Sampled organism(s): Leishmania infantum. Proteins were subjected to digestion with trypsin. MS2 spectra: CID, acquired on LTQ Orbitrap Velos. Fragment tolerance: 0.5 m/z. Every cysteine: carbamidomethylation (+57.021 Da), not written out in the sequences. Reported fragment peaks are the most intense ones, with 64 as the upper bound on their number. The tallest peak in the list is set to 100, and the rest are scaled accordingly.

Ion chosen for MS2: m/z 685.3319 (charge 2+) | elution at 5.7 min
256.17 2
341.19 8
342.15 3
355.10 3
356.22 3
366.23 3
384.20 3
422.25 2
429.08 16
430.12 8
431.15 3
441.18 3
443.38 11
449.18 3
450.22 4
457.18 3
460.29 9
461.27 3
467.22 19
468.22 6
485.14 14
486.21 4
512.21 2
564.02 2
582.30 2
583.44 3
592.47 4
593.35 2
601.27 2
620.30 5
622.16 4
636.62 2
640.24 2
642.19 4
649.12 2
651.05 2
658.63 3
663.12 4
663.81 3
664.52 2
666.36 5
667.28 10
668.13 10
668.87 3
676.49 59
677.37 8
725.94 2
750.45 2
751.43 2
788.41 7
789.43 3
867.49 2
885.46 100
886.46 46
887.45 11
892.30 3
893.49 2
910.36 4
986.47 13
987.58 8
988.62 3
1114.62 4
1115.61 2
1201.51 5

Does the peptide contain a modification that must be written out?
Nope.

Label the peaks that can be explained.
y(4) 460.29
y(5) 620.30
y(7) 788.41
y(8) 885.46
y(8)++ 443.38
y(9) 986.47
y(10) 1114.62
y(11) 1201.51
y(11)++ 601.27
b(3) 256.17
b(4) 384.20
b(5) 485.14
b(6) 582.30
b(8) 750.45
b(9) 910.36
y(8)-H2O 867.49
b(4)-H2O 366.23
b(5)-H2O 467.22
a(5) 457.18
precursor-H2O++ 676.49
y(4) isotope 461.27
b(5) isotope 486.21
y(7) isotope 789.43
y(8) isotope 886.46
y(9) isotope 987.58
y(10) isotope 1115.61

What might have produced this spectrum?
PASQTPPACPTSR (confidence 99%)

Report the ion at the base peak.
That's y(8) at m/z 885.46, in other words the last 8 residues (PPACPTSR), charge 1+.

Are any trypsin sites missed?
No, none.